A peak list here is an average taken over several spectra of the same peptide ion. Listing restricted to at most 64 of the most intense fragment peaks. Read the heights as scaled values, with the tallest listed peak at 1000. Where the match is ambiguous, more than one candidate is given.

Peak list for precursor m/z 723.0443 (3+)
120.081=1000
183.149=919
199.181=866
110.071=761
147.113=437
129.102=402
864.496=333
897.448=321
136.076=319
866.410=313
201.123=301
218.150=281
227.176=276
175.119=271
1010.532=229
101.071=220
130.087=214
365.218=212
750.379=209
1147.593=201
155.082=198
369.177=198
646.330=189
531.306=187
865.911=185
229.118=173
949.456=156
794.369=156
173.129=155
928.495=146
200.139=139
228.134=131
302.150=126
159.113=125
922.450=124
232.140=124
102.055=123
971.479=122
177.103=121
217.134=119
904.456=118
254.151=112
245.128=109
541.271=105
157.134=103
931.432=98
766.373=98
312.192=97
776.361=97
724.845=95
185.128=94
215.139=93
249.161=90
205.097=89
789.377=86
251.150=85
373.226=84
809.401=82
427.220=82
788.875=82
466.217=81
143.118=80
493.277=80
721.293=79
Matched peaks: imm Q 101.07, imm E 102.06, imm H 110.07, imm F 120.08, y1-H2O 129.10, y1-NH3 130.09, y1 147.11, internal-FG-CO 177.10, a2 199.18, y2-H2O 200.14, y2-NH3 201.12, internal-FG 205.10, internal-LT 215.14, y2 218.15, b2 227.18, internal-HL 251.15, internal-PLT 312.19, y3 365.22, internal-PLTD 427.22, y4 493.28, y7 750.38, y15++ 865.91, y15++ M+1 866.41, y8 897.45, y16++ 922.45, y9 1010.53, y10 1147.59
Ranked matches:
- ILPLTDETHHLFGAEQFAK | 99%
Modifications: none; Molecular formula: C100H151N25O29; Calculated mass: 2166.1110 Da; Protein: Glyoxylate/hydroxypyruvate reductase B (ghrB, P37666); Organism: Escherichia coli; Order not fixed by the main ion series: T5-H9, G13-E15

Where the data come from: Source species: Escherichia coli. Method used for fragmentation: HCD.